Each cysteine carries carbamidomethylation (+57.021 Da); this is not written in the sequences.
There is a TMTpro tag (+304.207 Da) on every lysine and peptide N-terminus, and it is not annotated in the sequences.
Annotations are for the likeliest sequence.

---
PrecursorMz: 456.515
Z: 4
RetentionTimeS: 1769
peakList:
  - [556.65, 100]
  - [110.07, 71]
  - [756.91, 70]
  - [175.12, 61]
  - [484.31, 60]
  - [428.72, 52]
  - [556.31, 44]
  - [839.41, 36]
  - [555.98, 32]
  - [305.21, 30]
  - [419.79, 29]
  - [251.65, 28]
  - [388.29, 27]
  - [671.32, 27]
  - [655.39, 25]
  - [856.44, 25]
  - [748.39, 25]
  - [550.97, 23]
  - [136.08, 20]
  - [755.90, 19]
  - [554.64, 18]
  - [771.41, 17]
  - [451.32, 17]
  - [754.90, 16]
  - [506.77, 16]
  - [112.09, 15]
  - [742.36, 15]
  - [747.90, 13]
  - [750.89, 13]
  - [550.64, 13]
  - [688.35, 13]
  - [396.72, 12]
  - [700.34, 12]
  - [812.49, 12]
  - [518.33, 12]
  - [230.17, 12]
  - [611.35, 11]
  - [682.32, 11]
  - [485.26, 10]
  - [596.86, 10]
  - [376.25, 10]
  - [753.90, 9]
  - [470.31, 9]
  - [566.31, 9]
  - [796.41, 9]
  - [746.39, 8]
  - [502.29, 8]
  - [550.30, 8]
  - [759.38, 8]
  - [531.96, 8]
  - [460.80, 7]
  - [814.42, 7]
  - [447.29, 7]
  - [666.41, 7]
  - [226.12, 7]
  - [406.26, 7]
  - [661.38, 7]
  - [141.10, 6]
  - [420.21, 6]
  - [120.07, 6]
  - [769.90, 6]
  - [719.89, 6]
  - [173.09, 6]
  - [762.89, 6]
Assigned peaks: 175.12 -> y1 +R, 502.29 -> y4 +NGR, 251.65 -> y4 2+, 688.35 -> y6 +GE, 759.38 -> y7 +A, 856.44 -> y8 +P, 428.72 -> y8 2+, 406.26 -> b1 +T, 419.79 -> b2 2+ +K, 484.31 -> b3 2+ +E, 596.86 -> b6 2+ +PAG, 661.38 -> b7 2+ +E, 485.26 -> y4-NH3, 671.32 -> y6-NH3, 742.36 -> y7-NH3, 839.41 -> y8-NH3, 420.21 -> y8-NH3 2+, 226.12 -> PAG internal, 112.09 -> immonium R-NH3, 305.21 -> tag ion
Proposed peptides:
#1 TKEPAGENGRR, 99%
Theoretical neutral mass: 1822.0306 Da | Intensity explained: 36% | Backbone bonds with an ion: 8 of 10 | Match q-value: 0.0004 | Protein: NADPH--cytochrome P450 reductase (Por, P37040) | Precursor neutral mass: 1822.031 Da | Order taken from the database: N8-R10

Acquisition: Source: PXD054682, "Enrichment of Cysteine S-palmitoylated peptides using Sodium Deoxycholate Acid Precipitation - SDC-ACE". The study covers Acyrthosiphon pisum and Mus musculus. Sample details: material: tissue membrane protein fraction (pooled TMT mix of six tissues); tmt channels: kidney, heart, brain, liver, brown adipose tissue, white adipose tissue (2 replicates each), tissue mixture; extract: SDC-ACE enriched de-palmitoylated peptides; method: TMTpro labelling, high pH RP fractionation, Orbitrap Exploris 480, HCD; fraction: high pH fraction 04. The proteins had been digested by trypsin. Fragmentation: HCD.